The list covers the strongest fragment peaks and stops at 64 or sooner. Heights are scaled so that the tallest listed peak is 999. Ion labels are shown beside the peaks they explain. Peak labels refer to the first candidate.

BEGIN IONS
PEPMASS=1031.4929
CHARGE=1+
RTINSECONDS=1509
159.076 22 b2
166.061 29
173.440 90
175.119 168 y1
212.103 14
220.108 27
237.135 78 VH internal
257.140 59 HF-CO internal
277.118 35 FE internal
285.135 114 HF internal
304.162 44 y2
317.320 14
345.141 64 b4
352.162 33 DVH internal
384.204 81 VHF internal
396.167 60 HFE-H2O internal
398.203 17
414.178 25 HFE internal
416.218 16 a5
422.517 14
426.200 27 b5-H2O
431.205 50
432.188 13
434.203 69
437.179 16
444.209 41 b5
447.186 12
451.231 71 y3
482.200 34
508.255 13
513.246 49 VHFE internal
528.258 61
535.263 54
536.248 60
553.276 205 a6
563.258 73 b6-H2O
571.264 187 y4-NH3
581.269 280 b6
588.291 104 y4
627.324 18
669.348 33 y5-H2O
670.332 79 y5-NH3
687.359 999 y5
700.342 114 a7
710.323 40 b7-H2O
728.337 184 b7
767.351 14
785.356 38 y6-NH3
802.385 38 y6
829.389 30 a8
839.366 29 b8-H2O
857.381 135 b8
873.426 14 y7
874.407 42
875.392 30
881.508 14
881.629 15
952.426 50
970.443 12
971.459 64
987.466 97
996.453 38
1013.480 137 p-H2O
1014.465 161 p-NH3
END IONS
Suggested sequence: GTADVHFER (confidence 99%)
Error: +2.3 ppm; Cleavages seen: 7 of 8; Protein match: THO complex subunit 4 (ALYREF, Q86V81); Residues: 147-155; Organism: Homo sapiens; Residues whose order the peaks leave open: G1-T2

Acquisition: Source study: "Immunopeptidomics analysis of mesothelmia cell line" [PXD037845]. This sample is of Homo sapiens origin. The analysis was done without digesting the sample with a protease. Instrument | Orbitrap Fusion.